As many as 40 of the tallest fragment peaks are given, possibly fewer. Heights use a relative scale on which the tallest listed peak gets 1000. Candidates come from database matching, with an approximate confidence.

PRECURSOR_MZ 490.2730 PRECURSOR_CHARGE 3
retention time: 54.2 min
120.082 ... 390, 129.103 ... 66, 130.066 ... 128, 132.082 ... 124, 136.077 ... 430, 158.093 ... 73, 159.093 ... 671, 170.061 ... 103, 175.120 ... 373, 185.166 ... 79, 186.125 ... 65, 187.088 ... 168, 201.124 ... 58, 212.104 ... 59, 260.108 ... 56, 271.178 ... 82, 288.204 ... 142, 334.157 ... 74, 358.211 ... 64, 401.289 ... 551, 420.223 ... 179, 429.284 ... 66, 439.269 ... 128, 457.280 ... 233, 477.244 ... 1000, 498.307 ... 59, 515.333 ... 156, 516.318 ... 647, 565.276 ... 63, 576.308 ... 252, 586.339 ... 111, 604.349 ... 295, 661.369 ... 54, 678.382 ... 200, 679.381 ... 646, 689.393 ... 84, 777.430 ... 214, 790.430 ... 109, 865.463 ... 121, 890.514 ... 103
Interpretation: KGTAVFWYN[+0.9840]LLR
Probability correct: 0.99
Chemical formula: C71H105N17O17
Calculated monoisotopic mass: 1467.7874 Da
Precursor error: +6.6 ppm
Bonds covered: 9 of 11
Source protein: Prolyl 4-hydroxylase subunit alpha-2 (P4HA2, O15460)
Residues: 480-491
Peak assignments:
| m/z | ion |
|---|---|
| 120.082 | immonium F |
| 136.077 | immonium Y |
| 158.093 | y1-NH3+ |
| 159.093 | immonium W |
| 175.120 | y1+ |
| 186.125 | b2+ |
| 271.178 | y2-NH3+ |
| 288.204 | y2+ |
| 334.157 | int FW |
| 358.211 | b4+ |
| 401.289 | y3+ |
| 429.284 | a5+ |
| 439.269 | b5-H2O+ |
| 457.280 | b5+ |
| 498.307 | y4-H2O+ |
| 516.318 | y4+ |
| 586.339 | b6-H2O+ |
| 604.349 | b6+ |
| 679.381 | y5+ |
| 790.430 | b7+ |
| 865.463 | y6+ |

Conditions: Sample from Homo sapiens. Digest: trypsin. Fragmentation used: HCD.